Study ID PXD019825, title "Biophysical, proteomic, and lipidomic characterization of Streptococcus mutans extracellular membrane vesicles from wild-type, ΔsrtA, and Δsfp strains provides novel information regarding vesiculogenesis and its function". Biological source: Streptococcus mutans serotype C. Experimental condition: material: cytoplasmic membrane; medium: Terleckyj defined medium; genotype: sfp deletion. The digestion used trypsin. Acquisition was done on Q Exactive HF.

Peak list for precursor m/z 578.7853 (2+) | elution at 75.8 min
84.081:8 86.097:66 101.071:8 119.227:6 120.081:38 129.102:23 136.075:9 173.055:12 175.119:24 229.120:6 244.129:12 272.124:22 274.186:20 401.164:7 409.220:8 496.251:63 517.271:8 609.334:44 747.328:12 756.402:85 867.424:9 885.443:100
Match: DGVEFLSYAR
Probability correct: 99%
Alternatives: -
Chemical formula: C52H77N13O17; Precursor error: +0.0 ppm; Matched intensity: 86%; Backbone bonds with an ion: 7 of 9; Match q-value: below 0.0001; From protein: LysR family transcriptional regulator (IGS65_002195, A0AAX1K3G5); Position in protein: 60-69; Species: Streptococcus mutans; Residues the ladder does not order: D1-G2, Y8-A9
Peaks accounted for: [(86.097, "L/I immonium"), (120.081, "F immonium"), (136.075, "Y immonium"), (173.055, "b2"), (175.119, "y1"), (229.120, "int. VE"), (244.129, "a3"), (272.124, "b3"), (401.164, "b4"), (409.220, "y3"), (496.251, "y4"), (609.334, "y5"), (756.402, "y6"), (867.424, "y7-H2O"), (885.443, "y7")]